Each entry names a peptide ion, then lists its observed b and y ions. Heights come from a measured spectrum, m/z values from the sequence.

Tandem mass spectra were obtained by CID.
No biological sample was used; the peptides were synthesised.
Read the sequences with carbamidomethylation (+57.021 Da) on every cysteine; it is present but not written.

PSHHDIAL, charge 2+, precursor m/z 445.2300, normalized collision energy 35
picco 132.102: 2 = y1, picco 185.092: 4 = b2, picco 203.139: 13 = y2, picco 287.622: 6 = b5++,
picco 316.223: 2 = y3, picco 322.151: 2 = b3, picco 344.164: 23 = b6++, picco 379.683: 100 = b7++,
picco 431.250: 3 = y4, picco 459.210: 4 = b4, picco 568.309: 4 = y5, picco 574.237: 12 = b5,
picco 687.321: 20 = b6, picco 705.368: 2 = y6, picco 758.358: 11 = b7, picco 792.400: 1 = y7

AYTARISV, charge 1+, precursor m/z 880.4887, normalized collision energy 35
picco 318.202: 15 = y3, picco 336.155: 10 = b3, picco 407.193: 5 = b4, picco 474.303: 5 = y4,
picco 545.341: 10 = y5, picco 563.294: 100 = b5, picco 646.388: 10 = y6, picco 676.378: 22 = b6,
picco 763.410: 40 = b7, picco 809.452: 2 = y7

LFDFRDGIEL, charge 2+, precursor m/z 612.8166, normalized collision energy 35
picco 261.160: 15 = b2, picco 374.229: 3 = y3, picco 376.187: 7 = b3, picco 397.695: 2 = b6++,
picco 426.206: 2 = b7++, picco 482.740: 12 = y8++, picco 523.255: 4 = b4, picco 546.277: 7 = y5,
picco 547.269: 49 = b9++, picco 556.275: 9 = y9++, picco 679.356: 8 = b5, picco 702.378: 7 = y6,
picco 794.383: 5 = b6, picco 849.446: 13 = y7, picco 851.405: 8 = b7, picco 964.473: 100 = y8,
picco 1093.531: 8 = b9, picco 1111.542: 3 = y9

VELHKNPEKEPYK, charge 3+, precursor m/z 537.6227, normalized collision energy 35
picco 229.118: 17 = b2, picco 310.176: 1 = y2, picco 342.202: 2 = b3, picco 361.203: 3 = b6++,
picco 407.229: 14 = y3, picco 445.735: 16 = y7++, picco 474.251: 9 = b8++, picco 479.261: 8 = b4,
picco 502.756: 5 = y8++, picco 566.803: 20 = y9++, picco 602.820: 8 = b10++, picco 607.356: 5 = b5,
picco 635.333: 29 = y10++, picco 651.346: 2 = b11++, picco 664.366: 10 = y5, picco 691.875: 100 = y11++,
picco 721.399: 9 = b6, picco 732.878: 36 = b12++, picco 756.396: 21 = y12++, picco 793.409: 2 = y6,
picco 890.462: 9 = y7, picco 947.495: 2 = b8, picco 1004.505: 5 = y8, picco 1132.600: 2 = y9